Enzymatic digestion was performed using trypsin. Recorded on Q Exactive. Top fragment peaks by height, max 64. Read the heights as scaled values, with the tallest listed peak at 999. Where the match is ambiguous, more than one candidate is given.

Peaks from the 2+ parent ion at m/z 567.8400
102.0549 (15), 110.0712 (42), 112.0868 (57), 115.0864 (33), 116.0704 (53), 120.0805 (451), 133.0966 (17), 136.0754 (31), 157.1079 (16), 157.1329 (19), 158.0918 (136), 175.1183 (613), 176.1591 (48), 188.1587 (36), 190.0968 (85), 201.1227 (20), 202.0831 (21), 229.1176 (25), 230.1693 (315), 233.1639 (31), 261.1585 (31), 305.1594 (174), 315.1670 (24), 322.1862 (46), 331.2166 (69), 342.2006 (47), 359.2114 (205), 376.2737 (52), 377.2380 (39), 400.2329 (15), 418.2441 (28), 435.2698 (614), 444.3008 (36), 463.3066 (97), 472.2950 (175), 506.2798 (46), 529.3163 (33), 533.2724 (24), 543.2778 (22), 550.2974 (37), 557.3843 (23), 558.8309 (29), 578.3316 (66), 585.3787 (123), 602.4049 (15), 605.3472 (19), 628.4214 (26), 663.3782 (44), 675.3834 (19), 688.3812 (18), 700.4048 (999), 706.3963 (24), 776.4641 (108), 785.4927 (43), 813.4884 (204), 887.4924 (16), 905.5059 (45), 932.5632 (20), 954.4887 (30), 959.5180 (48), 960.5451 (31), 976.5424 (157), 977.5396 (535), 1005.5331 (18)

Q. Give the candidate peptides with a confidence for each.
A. [+229.1629]-ELLDIFR
How sure: 0.99
Competing matches: none found

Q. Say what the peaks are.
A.
- 102.0549: imm E
- 112.0868: imm R-NH3
- 120.0805: imm F
- 157.1079: y1-H2O
- 158.0918: y1-NH3
- 175.1183: y1
- 201.1227: int(LD-CO)
- 229.1176: int(LD)
- 230.1693: tag ion
- 233.1639: int(IF-CO)
- 261.1585: int(IF)
- 305.1594: y2-NH3
- 322.1862: y2
- 331.2166: a1
- 342.2006: int(LLD)
- 359.2114: b1
- 418.2441: y3-NH3
- 435.2698: y3
- 444.3008: a2
- 472.2950: b2
- 533.2724: y4-NH3
- 550.2974: y4
- 557.3843: a3
- 558.8309: p-H2O²⁺
- 585.3787: b3
- 663.3782: y5
- 700.4048: b4
- 776.4641: y6
- 785.4927: a5
- 813.4884: b5

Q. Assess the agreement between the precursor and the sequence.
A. The error is +0.6 ppm, given a calculated m/z of 567.8397.

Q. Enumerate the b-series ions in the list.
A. b1, b2, b3, b4 and b5.